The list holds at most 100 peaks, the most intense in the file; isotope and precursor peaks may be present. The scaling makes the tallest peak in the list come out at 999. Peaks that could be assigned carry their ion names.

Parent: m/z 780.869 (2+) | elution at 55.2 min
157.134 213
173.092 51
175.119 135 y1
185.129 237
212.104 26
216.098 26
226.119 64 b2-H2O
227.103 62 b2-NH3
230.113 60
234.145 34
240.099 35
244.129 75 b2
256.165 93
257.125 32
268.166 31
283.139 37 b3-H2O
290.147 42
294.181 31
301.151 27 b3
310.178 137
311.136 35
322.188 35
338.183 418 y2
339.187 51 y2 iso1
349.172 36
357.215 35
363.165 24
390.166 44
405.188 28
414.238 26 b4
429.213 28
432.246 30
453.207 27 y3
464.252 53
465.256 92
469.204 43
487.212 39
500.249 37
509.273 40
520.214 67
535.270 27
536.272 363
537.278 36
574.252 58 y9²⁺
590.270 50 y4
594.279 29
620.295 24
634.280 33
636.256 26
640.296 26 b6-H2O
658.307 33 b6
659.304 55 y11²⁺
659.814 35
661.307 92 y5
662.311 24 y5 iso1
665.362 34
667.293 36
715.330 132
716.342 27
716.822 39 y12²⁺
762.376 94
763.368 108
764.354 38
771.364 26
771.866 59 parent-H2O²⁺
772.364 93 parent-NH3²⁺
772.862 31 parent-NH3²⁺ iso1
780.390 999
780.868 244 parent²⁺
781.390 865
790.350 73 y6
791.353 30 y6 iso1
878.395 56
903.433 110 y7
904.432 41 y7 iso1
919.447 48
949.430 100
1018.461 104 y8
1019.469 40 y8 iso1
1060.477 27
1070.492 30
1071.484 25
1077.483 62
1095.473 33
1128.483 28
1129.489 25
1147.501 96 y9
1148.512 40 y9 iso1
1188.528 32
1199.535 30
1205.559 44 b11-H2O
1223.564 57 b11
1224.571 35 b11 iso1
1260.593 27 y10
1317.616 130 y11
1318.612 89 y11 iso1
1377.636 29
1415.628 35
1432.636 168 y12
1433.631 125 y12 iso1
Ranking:
- KN(+0.98)GLEDLEAHDYR - 0.99
Bonds covered: 12 of 12 | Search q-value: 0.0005 | Measured neutral mass: 1559.723 Da

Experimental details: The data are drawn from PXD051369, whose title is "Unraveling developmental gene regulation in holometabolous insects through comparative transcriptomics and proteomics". The analysed material came from Bombyx mori. Experimental condition: material: whole animal; time: egg, freshly laid (white); stage: egg. Cleaved with trypsin. MS instrument: Orbitrap Exploris 480 | fragmentation: HCD.